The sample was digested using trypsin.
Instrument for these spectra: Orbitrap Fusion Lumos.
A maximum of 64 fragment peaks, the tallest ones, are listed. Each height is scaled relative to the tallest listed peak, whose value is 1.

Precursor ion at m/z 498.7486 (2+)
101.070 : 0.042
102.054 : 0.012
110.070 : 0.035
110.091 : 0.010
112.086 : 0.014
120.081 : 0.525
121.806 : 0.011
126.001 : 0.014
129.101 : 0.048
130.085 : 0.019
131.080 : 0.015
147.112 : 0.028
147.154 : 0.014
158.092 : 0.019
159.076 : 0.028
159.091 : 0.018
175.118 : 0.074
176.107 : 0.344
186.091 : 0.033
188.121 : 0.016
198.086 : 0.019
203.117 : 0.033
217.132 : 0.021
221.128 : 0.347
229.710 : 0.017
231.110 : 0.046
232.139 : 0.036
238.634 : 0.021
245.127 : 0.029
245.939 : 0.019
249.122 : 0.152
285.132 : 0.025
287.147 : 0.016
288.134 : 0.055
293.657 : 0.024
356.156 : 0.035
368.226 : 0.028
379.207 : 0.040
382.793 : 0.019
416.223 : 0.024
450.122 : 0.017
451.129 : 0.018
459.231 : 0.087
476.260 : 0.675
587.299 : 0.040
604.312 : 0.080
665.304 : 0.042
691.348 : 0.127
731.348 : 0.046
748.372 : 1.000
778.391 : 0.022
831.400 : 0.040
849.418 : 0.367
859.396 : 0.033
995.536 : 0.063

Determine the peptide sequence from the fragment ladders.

The precursor is at m/z 498.7486, its charge is 2+, and its neutral mass is 995.483 Da.

We read the y series from the C-terminus, starting from water plus a proton (19.018):
y1 175.118: +156.100 = R
y2 232.139: +57.021 = G
y3 379.207: +147.068 = F
y4 476.260: +97.053 = P
y5 604.312: +128.052 = Q
y6 691.348: +87.036 = S
y7 748.372: +57.024 = G
y8 849.418: +101.046 = T
Subtracting the last y ion from MH+: 147.07 = F

The peptide comes out as FTGSQPFGR, calculated mass 995.482 Da.

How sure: 99%
Ions assigned: 101.07 Q immonium | 112.09 R-NH3 immonium | 120.08 F immonium | 131.08 int(TG-CO) | 158.09 y1-NH3+ | 159.08 int(TG) | 175.12 y1+ | 217.13 int(PF-CO) | 221.13 a2+ | 231.11 b2-H2O+ | 232.14 y2+ | 238.63 y4++ | 245.13 int(PF) | 249.12 b2+ | 288.13 b3-H2O+ | 379.21 y3+ | 459.23 y4-NH3+ | 476.26 y4+ | 604.31 y5+ | 691.35 y6+ | 731.35 y7-NH3+ | 748.37 y7+ | 831.40 y8-H2O+ | 849.42 y8+